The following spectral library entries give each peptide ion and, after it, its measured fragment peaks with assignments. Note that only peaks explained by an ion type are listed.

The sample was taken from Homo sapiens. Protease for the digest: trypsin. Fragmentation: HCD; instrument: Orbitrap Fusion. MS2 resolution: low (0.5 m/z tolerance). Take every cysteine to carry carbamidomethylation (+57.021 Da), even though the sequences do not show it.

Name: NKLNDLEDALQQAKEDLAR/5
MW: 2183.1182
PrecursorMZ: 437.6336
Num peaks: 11
175.17 66 y1
243.24 33 b2
246.16 53 y2
293.13 39 b5++
359.15 68 y3
474.30 68 y4
585.41 100 b5
603.29 88 y5
698.35 36 b6
731.42 43 y6
802.54 100 y7
Chance of being right: 90%

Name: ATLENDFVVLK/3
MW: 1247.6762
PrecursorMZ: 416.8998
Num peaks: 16
120.06 100 imm. F
129.15 18 y1-H2O
130.13 21 y1-NH3
145.06 12 a2
147.04 43 y1
173.12 24 b2
242.13 9 y2-H2O
243.14 11 y2-NH3
260.22 41 y2
268.15 19 b3-H2O
359.30 45 y3
360.20 7 y3 isotope
458.35 42 y4
459.28 11 y4 isotope
605.44 7 y5
644.31 10 b6
Chance of being right: 99%